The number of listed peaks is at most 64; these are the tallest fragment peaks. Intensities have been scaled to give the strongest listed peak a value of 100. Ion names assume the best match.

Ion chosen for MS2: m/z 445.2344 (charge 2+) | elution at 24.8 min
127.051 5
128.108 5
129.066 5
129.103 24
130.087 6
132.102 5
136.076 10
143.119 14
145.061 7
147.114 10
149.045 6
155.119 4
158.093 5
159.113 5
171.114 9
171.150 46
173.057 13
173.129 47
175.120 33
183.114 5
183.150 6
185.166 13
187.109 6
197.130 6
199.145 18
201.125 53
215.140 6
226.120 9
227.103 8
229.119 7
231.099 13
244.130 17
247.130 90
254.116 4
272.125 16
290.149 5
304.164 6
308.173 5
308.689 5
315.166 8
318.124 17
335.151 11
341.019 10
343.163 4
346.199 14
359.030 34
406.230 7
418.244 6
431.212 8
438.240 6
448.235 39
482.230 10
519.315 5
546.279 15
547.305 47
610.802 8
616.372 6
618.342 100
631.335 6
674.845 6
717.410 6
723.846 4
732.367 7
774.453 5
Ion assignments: y1 175.120 | y2 335.151 | y3 448.235 | y4 547.305 | y5 618.342 | y6 717.410 | b2 173.057 | b3 272.125 | b4 343.163 | y1-NH3 158.093 | y2-NH3 318.124 | y3-NH3 431.212 | b3-H2O 254.116 | a2 145.061 | a3 244.130 | a4 315.166
Call: DGVAVIC(+57.02)R (confidence 0.99)
Molecular formula: C36H64N12O12S
Theoretical neutral mass: 888.4487 Da
Precursor error: +6.2 ppm
Explained intensity: 36%
Protein match: Cell adhesion molecule 2 (CADM2, Q8N3J6)
Protein's organism: Homo sapiens
Neutral mass: 888.454 Da
Order taken from the database: D1-G2

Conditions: Taxonomy: Homo sapiens. Recorded for this sample: material: lens fiber cells; extract: urea-insoluble fraction. Digestion was done with trypsin. Run on Q Exactive, fragmented with HCD.